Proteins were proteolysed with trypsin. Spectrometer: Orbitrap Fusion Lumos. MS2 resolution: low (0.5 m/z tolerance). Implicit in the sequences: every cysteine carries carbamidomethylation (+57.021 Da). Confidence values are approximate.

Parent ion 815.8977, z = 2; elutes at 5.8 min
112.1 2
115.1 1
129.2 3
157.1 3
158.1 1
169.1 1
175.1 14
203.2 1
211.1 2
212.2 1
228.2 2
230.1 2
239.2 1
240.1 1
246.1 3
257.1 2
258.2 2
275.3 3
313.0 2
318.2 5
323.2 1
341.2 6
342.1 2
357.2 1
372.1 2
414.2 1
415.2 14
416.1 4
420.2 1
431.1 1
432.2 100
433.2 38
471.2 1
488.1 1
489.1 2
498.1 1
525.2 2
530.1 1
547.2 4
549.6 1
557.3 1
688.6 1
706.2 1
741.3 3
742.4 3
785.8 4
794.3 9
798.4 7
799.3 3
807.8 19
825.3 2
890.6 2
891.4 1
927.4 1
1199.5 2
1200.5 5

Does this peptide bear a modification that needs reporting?
None to report.

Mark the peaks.
175.1 is y1+, 432.2 is y3+, 547.2 is y4+, 741.3 is b7+, 157.1 is y1-H2O+, 318.2 is y2-NH3+, 415.2 is y3-NH3+, 825.3 is b8-NH3+, 129.2 is a1+, 228.2 is a2+, 807.8 is parent-NH3++, 416.1 is y3-NH3+ isotope, 433.2 is y3+ isotope

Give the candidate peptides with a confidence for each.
{"RVTPASETLEDPCR": "99%"}

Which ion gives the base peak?
m/z 432.2 represents y3+, namely the last 3 residues (PCR), charge 1+.

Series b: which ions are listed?
b7.

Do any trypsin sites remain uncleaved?
1, C-terminal to R1.

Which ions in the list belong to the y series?
y1, y3 and y4.